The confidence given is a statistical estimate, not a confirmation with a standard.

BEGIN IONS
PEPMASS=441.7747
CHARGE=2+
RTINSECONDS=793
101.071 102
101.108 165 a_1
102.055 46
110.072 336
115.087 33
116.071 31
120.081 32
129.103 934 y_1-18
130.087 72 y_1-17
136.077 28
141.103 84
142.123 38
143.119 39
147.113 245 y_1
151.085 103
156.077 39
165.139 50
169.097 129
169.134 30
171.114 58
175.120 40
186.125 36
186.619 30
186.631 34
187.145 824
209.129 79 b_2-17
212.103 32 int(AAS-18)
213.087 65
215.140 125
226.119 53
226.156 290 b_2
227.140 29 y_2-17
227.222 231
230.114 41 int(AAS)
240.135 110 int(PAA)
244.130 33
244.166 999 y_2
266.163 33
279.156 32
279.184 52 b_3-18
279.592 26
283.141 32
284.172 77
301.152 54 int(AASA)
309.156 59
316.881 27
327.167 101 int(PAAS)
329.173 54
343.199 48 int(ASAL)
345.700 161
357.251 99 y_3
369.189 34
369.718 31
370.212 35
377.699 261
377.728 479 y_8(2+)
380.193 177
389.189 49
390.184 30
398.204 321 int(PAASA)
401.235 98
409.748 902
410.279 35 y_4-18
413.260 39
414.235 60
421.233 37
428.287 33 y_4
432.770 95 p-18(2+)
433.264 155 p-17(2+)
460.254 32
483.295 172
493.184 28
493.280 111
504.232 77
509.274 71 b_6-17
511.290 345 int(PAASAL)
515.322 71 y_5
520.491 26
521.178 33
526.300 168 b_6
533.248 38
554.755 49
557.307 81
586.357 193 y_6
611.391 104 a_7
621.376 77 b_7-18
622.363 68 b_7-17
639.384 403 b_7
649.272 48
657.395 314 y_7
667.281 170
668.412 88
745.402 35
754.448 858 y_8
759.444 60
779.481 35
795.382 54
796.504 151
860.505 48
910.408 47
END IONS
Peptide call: KPAASALPK
Confidence in the match: firm, 99%
Elemental formula: C40H71N11O11; Theoretical neutral mass: 881.5335 Da; Error: +1.6 ppm; Backbone bonds with an ion: 8 of 8; From protein: Heterochromatin protein 1-binding protein 3 (hp1bp3, A0A8M2BGP7); Residues: 212-220; Organism: Danio rerio; Observed mass: 881.535 Da

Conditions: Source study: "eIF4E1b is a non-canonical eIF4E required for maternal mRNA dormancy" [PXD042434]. The material is from Danio rerio. The proteins had been digested by trypsin. Frag. method: HCD.